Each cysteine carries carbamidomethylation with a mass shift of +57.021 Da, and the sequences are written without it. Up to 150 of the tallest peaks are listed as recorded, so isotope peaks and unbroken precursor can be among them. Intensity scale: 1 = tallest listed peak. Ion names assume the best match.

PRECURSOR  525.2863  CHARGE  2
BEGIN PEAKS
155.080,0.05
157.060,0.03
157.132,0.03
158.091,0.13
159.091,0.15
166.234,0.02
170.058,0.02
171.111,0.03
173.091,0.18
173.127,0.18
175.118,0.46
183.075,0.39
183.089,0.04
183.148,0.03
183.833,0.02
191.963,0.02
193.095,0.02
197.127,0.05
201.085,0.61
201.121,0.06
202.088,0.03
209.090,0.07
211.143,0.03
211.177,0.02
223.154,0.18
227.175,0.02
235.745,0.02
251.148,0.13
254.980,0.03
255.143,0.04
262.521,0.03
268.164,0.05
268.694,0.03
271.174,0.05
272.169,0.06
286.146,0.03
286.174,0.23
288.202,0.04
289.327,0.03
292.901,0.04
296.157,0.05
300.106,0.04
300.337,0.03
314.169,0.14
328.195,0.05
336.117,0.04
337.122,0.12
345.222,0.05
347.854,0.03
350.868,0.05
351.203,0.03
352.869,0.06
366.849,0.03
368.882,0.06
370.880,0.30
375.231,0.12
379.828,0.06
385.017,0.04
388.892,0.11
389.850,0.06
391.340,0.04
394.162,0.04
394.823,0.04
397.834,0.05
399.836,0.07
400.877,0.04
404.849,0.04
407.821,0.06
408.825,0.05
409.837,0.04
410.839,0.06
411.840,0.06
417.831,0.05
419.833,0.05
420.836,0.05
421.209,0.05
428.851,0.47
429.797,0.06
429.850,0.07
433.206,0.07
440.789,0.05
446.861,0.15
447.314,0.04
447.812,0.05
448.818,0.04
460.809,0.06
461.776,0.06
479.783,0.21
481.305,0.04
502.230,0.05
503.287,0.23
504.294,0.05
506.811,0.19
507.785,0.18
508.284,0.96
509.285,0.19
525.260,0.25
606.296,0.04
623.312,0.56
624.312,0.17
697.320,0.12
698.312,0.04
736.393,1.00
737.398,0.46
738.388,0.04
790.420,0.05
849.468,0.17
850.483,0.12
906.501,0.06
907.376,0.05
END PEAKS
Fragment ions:
y1 +R: 175.12
y2 +I: 288.20
y3 +G: 345.22
y4 +Y: 508.28
y5 +D: 623.31
y6 +I: 736.39
y8 +GI: 906.50
b2 +[Acetyl]-TG: 201.09
b3 +I: 314.17
y1-NH3: 158.09
y2-NH3: 271.17
y3-NH3: 328.20
b2-H2O: 183.08
b3-H2O: 296.16
a2: 173.09
a3: 286.17
internal-GI: 171.11
internal-II: 227.18
internal-DYG: 336.12
b2 iso1: 202.09
y4 iso1: 509.29
y5 iso1: 624.31
y6 iso1: 737.40
Matches:
1. [Acetyl]-TGIIDYGIR - near certain, 99%
Molecular formula: C47H76N12O15
Precursor mass error: +2.6 ppm
Bonds covered: 8 of 8
Order not fixed by the main ion series: none

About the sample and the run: Species of origin: Homo sapiens. Sample conditions: material: monocyte culture supernatant (secretome); method: SDS-PAGE in-gel digest, nanoLC-MS/MS Q Exactive HCD, label-free. For digestion, trypsin was used. Fragmentation method: HCD.